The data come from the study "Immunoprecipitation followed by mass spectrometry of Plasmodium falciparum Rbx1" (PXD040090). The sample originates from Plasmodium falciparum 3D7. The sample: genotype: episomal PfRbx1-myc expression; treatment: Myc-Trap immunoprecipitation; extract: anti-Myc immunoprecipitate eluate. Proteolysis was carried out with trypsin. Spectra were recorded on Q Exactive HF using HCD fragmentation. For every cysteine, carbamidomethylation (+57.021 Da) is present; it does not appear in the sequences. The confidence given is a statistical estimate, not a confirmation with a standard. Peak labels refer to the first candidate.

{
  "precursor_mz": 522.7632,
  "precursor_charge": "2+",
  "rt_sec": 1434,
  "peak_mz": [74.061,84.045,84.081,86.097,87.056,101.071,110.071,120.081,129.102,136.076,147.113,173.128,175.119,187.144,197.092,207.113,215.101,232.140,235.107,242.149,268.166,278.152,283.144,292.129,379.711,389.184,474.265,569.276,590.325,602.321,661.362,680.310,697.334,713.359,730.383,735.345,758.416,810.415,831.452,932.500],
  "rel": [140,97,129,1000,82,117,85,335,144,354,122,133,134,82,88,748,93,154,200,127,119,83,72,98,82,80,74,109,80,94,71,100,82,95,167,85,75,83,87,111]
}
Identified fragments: immonium Q-NH3 84.045, immonium K-NH3 84.081, immonium L/I 86.097, immonium Q 101.071, immonium F 120.081, y1-H2O 129.102, immonium Y 136.076, y1 147.113, a2 207.113, b2 235.107, int. IQ 242.149, y2 278.152, int. QY 292.129, y3-NH3 389.184, y4 569.276, y5-NH3 680.310, y5 697.334, y6 810.415
What it could be:
  SFIQYQMK | almost certain, 99%
Precursor error: +0.8 ppm | Cleavages seen: 5 of 7 | Protein's organism: Plasmodium falciparum | Observed mass: 1043.512 Da | Residues whose order the peaks leave open: S1-F2, Y5-Q6